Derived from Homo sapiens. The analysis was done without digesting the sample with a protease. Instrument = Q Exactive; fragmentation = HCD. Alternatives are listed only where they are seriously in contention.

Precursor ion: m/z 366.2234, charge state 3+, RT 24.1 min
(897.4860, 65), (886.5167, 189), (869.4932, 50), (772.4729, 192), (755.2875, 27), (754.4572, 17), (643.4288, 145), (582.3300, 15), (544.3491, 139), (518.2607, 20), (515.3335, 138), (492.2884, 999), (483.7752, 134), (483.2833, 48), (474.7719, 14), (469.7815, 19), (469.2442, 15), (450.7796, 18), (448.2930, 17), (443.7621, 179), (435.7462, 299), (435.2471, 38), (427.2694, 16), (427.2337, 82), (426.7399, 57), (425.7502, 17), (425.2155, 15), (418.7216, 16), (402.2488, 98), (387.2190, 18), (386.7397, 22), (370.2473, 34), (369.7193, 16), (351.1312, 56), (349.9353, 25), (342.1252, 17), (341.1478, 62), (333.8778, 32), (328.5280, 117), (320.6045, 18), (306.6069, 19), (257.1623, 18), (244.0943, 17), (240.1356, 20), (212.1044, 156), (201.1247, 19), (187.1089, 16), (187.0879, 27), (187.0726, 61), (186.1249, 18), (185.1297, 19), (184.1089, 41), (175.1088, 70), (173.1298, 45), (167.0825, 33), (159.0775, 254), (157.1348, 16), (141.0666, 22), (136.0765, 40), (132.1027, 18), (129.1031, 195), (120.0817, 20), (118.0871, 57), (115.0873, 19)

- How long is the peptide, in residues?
  It contains 9 residues.

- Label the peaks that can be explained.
  y1 = 132.1027 | y3 = 402.2488 | y4 = 515.3335 | y5 = 643.4288 | y6 = 772.4729 | y6²⁺ = 386.7397 | y7 = 886.5167 | y7²⁺ = 443.7621 | y8²⁺ = 492.2884 | y8³⁺ = 328.5280 | b5 = 582.3300 | b8²⁺ = 483.2833 | y6-H2O = 754.4572 | y7-NH3 = 869.4932 | y7-NH3²⁺ = 435.2471 | y8-NH3²⁺ = 483.7752 | b8-NH3²⁺ = 474.7719 | int(PN-CO) = 184.1089 | int(PN) = 212.1044 | int(NE) = 244.0943 | int(PNE) = 341.1478 | int(PNEK) = 469.2442

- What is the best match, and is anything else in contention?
  1. IPNEKIRNI | very high, 99%